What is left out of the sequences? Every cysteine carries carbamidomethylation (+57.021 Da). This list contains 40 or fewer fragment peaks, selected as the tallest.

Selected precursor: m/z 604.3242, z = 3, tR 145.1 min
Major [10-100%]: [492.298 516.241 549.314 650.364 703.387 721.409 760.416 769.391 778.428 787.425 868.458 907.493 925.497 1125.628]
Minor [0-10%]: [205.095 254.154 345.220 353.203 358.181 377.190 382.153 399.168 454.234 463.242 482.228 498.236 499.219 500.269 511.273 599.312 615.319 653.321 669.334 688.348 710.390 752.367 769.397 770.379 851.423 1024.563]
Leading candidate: SANSGVVATVFGATGFLGR, very strong, 99%
Monoisotopic mass: 1809.9373 Da | Precursor mass error: +7.4 ppm | Intensity explained: 80% | Bond coverage: 11 of 18
Marked peaks: y3 345.220, b5-H2O 399.168, y9-H2O 2+ 454.234, y9 2+ 463.242, y4 492.298, b6-H2O 498.236, b6-NH3 499.219, b6 516.241, y5 549.314, b7 615.319, y6 650.364, b8-NH3 669.334, y7-H2O 703.387, y7 721.409, y8-H2O 760.416, b9-H2O 769.391, b9-NH3 770.379, y8 778.428, b10-H2O 868.458, y9-H2O 907.493, y9 925.497, y10 1024.563, y11 1125.628

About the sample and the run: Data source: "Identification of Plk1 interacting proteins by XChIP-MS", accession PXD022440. The sample derives from Xenopus laevis. Sample conditions: material: chromatin immunoprecipitate from sperm nuclei replicated in egg extract; extract: formaldehyde cross-linked chromatin immunoprecipitation, in-gel tryptic digest. Proteins were cut into peptides with trypsin. What were the spectra measured on? TripleTOF 4600.